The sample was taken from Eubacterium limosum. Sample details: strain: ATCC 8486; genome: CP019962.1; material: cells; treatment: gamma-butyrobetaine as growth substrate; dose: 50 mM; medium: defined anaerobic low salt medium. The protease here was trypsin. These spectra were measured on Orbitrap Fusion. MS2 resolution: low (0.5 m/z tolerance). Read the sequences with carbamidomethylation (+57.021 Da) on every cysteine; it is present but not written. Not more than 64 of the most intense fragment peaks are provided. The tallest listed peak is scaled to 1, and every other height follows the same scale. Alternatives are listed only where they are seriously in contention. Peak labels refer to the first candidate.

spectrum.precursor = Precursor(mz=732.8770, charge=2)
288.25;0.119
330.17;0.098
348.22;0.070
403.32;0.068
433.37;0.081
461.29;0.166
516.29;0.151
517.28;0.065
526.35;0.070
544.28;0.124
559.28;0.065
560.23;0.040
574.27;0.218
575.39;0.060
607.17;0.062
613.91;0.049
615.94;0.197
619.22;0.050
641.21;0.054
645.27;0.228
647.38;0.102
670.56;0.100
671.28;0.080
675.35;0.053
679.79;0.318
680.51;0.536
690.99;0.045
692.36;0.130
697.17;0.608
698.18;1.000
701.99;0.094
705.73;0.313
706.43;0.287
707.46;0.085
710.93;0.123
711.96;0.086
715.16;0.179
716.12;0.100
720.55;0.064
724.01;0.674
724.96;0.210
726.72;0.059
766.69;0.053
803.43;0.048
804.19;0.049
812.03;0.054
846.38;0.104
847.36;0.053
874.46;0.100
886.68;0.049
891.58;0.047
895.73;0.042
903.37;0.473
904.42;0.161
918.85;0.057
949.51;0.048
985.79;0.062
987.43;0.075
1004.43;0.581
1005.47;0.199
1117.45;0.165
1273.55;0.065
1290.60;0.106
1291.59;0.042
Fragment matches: 288.25 y2 +IR; 403.32 y3 +D; 517.28 y4 +N; 574.27 y5 +G; 645.27 y6 +A; 846.38 y8 +NS; 903.37 y9 +G; 1004.43 y10 +T; 1117.45 y11 +I; 559.28 y11(2+); 615.94 y12(2+) +I; 348.22 b3 +FSI; 461.29 b4 +I; 619.22 b6 +TG; 1290.60 b13; 987.43 y10-NH3; 330.17 b3-H2O; 544.28 b5-H2O; 803.43 b8-NH3; 874.46 b9-NH3; 1273.55 b13-NH3; 724.01 p-H2O(2+); 575.39 y5+i; 847.36 y8+i; 904.42 y9+i; 1005.47 y10+i; 1291.59 b13+i
Potential peptides:
* FSIITGNSAGNDIR [99%]
PTMs: none
Elemental formula: C62H101N19O22
Calculated monoisotopic mass: 1463.7369 Da
Mass error: +1.8 ppm
Intensity explained: 44%
Cleavages seen: 11 of 13
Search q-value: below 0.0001
Source protein: Valine--tRNA ligase (valS, A0A6N3GAX4)
Neutral mass: 1463.739 Da
Stretches of unproven order: F1-S2, N7-S8